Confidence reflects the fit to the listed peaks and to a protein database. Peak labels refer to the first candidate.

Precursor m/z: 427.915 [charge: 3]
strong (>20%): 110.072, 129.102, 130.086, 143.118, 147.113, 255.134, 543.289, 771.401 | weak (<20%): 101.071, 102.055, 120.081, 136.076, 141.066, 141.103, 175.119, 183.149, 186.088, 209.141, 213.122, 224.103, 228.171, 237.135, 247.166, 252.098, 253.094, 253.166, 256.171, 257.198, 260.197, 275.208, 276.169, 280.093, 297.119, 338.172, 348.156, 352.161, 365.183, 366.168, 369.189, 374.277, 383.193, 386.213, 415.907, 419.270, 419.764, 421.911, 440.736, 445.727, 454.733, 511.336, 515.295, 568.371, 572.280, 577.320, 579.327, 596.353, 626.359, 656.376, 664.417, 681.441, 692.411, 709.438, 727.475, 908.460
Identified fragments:
y1 +K: 147.113
y2 +K: 275.208
y3 +V: 374.277
y4 +H: 511.336
y4 2+: 256.171
y5 +D: 626.359
b4: 543.289
b5 +I: 656.376
b6 +D: 771.401
b7 +H: 908.460
b7 2+: 454.733
y1-H2O: 129.102
y1-NH3: 130.086
y2-H2O: 257.198
b2-NH3: 253.166
b7-H2O 2+: 445.727
a4: 515.295
parent-H2O 3+: 421.911
int(DHV): 352.161
H immonium: 110.072
Peptide call: LRSE[Carbamidomethyl]IDHVKK (prob. 0.35); [Carbamidomethyl]-LRSEIDHVKK (prob. 0.25)
Too few site-determining ions to place the modification firmly.
Neutral mass: 1280.723 Da

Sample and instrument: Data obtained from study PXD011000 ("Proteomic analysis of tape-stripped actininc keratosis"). Biological source: Homo sapiens. Sample details: material: skin stratum corneum (tape strip); clinical group: actinic keratosis lesion. Digestion enzyme: trypsin. Mass spectrometer: Q Exactive. Fragmentation method: HCD.